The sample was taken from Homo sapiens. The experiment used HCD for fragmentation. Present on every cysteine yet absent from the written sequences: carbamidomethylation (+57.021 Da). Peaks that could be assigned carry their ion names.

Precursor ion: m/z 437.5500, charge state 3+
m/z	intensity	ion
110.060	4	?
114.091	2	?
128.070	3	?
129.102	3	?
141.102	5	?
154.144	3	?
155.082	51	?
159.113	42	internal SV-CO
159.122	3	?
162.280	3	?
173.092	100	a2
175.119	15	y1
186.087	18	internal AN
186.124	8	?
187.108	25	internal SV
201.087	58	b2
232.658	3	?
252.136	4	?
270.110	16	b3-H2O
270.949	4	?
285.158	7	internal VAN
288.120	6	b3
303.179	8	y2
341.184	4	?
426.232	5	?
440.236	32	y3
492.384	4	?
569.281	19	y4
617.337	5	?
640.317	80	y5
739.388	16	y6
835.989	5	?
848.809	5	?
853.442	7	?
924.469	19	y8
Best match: AESVANVAEHQR
Est. probability: 0.90
Molecular formula: C53H87N19O20
Monoisotopic mass: 1309.6375 Da
Intensity explained: 78%
Bond coverage: 9 of 11
Source protein: Epidermal growth factor receptor kinase substrate 8 (EPS8, Q12929)
Residues: 457-468
Taxon: Homo sapiens
Neutral mass: 1309.628 Da